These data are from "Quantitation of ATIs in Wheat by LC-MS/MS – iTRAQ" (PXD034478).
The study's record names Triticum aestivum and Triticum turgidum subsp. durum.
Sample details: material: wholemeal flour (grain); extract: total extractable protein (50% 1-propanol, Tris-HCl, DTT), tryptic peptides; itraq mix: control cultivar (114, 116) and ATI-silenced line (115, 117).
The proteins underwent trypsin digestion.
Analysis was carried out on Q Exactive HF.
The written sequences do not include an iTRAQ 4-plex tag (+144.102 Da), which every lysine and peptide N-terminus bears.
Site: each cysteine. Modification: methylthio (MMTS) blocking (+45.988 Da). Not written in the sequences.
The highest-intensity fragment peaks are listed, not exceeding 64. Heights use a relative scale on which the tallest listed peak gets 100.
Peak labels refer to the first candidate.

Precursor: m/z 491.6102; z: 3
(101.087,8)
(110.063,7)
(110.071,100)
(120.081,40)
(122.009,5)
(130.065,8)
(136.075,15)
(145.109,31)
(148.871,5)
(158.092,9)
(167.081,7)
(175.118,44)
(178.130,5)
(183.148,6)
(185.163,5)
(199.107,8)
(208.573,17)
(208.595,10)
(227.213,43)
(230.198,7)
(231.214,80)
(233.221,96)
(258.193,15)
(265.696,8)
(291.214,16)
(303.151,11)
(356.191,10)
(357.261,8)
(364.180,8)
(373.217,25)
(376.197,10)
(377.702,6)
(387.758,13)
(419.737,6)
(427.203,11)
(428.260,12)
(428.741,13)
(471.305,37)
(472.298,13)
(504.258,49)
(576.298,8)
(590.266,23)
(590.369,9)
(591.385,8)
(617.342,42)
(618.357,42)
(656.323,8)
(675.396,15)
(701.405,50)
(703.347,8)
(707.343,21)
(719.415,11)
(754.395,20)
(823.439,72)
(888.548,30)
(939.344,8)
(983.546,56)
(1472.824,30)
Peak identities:
immonium H: 110.071
b5-H2O: 701.405
y4: 504.258
y1: 175.118
y5: 617.342
immonium F: 120.081
b3: 471.305
whole tag: 145.109
y3: 373.217
y6: 754.395
b1: 258.193
b6²⁺: 428.741
b5: 719.415
y3-NH3: 356.191
y1-NH3: 158.092
b2: 357.261
a1: 230.198
b6-H2O²⁺: 419.737
y6²⁺: 377.702
Matches:
1) LVNFTHLMPTR [50%]
2) LVNFTHIMPTR [50%]
I/L variants: identical fragment masses.
Precursor neutral mass: 1471.809 Da
Further peaks fit a co-eluting peptide: LKPFNCNLLYHDR [z=4] - y3 427.203, y4 590.266, y5 703.347, b5 888.548